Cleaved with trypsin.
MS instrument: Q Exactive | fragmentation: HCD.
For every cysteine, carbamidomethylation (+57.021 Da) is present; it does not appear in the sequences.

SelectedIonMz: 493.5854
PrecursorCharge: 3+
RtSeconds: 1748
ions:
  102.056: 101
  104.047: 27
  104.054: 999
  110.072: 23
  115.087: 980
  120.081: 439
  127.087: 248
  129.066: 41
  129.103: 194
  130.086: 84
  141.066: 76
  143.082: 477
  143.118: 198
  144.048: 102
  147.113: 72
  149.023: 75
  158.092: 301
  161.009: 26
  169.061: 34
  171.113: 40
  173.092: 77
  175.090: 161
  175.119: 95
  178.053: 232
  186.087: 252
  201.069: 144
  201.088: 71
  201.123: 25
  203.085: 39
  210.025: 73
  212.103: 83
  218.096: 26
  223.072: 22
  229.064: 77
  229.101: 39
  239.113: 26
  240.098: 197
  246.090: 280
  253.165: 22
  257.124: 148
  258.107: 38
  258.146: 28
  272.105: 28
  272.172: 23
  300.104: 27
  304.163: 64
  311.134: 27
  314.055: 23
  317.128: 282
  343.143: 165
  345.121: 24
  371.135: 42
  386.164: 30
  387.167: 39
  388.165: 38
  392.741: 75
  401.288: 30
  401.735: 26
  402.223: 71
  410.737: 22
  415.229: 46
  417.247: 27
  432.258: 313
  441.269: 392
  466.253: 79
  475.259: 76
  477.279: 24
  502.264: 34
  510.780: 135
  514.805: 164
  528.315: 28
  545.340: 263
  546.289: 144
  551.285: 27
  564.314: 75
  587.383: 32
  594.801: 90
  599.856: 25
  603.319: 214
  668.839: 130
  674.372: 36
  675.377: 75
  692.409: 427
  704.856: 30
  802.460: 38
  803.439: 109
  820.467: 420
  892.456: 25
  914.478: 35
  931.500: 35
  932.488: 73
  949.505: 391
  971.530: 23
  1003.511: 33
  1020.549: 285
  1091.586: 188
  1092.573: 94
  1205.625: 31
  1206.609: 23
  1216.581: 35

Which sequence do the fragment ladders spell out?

The neutral mass is 1477.734 Da for the 3+ precursor at m/z 493.5854.

Take water plus a proton (19.018) as the start and read the y series from the C-terminus:
y1 147.113: +128.095 = K
y3 432.258: +285.145 = tentatively E + R, or V + W, order unknown
y4 545.340: +113.082 = L/I
y5 692.409: +147.069 = F
y6 820.467: +128.058 = Q
y7 949.505: +129.038 = E
y8 1020.549: +71.044 = A
y9 1091.586: +71.037 = A
y10 1205.625: +114.039 = N
MH+ exceeds the last y ion by 273.12, corresponding to tentatively C(+57.02) + L/I, or S + W, order unknown

Here is the b series, read from the N-terminus and starting from a proton (1.007):
b2 143.082: +142.075 = a gap consistent with A + A
b4 388.165: +245.083 = tentatively M + N, order unknown

Given the precursor mass, the b ion at 143.082 and the y ion at 1205.625 break bonds that are 131.04 apart: M

That gives {142.075}MNAAEQFL{285.145}K; these steps do not settle the rest. Leu and Ile weigh the same, so both are written L.

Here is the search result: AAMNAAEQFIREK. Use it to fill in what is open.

- AA: calculated 142.074, observed 142.075
- RE: calculated 285.144, observed 285.145
Whole peptide: calculated 1477.735 Da, measured 1477.734.

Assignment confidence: secure, 99%
Matched peaks: 147.113 is y1, 432.258 is y3, 545.340 is y4, 692.409 is y5, 820.467 is y6, 410.737 is y6^2+, 949.505 is y7, 475.259 is y7^2+, 1020.549 is y8, 510.780 is y8^2+, 1091.586 is y9, 1205.625 is y10, 603.319 is y10^2+, 668.839 is y11^2+, 143.082 is b2, 388.165 is b4, 129.103 is y1-H2O, 130.086 is y1-NH3, 258.146 is y2-H2O, 415.229 is y3-NH3, 528.315 is y4-NH3, 675.377 is y5-NH3, 802.460 is y6-H2O, 803.439 is y6-NH3, 401.735 is y6-H2O^2+, 402.223 is y6-NH3^2+, 931.500 is y7-H2O, 932.488 is y7-NH3, 466.253 is y7-H2O^2+, 1003.511 is y8-NH3, 502.264 is y8-NH3^2+, 594.801 is y10-NH3^2+, 371.135 is b4-NH3, 115.087 is a2, 158.092 is internal NA-CO, 173.092 is internal AE-CO, 175.090 is internal AM-CO, 186.087 is internal NA, 201.088 is internal AE, 203.085 is internal AM, 218.096 is internal MN-CO, 240.098 is internal EQ-H2O, 246.090 is internal MN, 257.124 is internal NAA, 258.107 is internal EQ, 317.128 is internal AMN, 386.164 is internal NAAE, 102.056 is imm. E, 104.054 is imm. M, 120.081 is imm. F